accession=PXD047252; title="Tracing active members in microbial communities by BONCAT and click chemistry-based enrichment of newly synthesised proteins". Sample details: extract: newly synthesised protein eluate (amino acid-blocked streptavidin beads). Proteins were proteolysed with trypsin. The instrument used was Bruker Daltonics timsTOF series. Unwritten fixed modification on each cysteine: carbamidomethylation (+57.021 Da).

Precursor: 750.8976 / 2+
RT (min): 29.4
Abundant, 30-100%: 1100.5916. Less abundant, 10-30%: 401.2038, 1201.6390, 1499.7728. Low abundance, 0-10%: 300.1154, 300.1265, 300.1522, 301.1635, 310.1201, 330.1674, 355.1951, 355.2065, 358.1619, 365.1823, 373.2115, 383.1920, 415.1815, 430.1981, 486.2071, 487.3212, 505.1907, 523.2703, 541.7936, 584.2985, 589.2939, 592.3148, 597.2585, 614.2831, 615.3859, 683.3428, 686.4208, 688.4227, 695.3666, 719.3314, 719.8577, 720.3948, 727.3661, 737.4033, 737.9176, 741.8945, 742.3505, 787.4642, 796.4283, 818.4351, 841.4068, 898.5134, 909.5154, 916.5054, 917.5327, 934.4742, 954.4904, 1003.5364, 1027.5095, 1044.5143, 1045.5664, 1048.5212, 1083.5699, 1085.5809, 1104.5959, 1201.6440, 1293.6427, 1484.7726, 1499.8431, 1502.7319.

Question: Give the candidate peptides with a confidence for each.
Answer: ADLTPSETAQLNLK - 0.99

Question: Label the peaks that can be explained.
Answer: 300.1522 (b3) | 330.1674 (internal-DLT) | 383.1920 (b4-18) | 401.2038 (b4) | 415.1815 (internal-TPSE) | 487.3212 (y4) | 541.7936 (y10-18^2+) | 592.3148 (y11-18^2+) | 615.3859 (y5) | 686.4208 (y6) | 741.8945 (p-18^2+) | 787.4642 (y7) | 898.5134 (y8-18) | 916.5054 (y8) | 1003.5364 (y9) | 1083.5699 (y10-17) | 1100.5916 (y10) | 1201.6440 (y11)

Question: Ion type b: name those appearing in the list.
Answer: b3 and b4.

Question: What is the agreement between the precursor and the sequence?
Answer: m/z calculated: 750.8988. Resulting error: -1.7 ppm.

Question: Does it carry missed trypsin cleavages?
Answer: It has none.

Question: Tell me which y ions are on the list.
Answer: y4, y5, y6, y7, y8, y9, y10 and y11.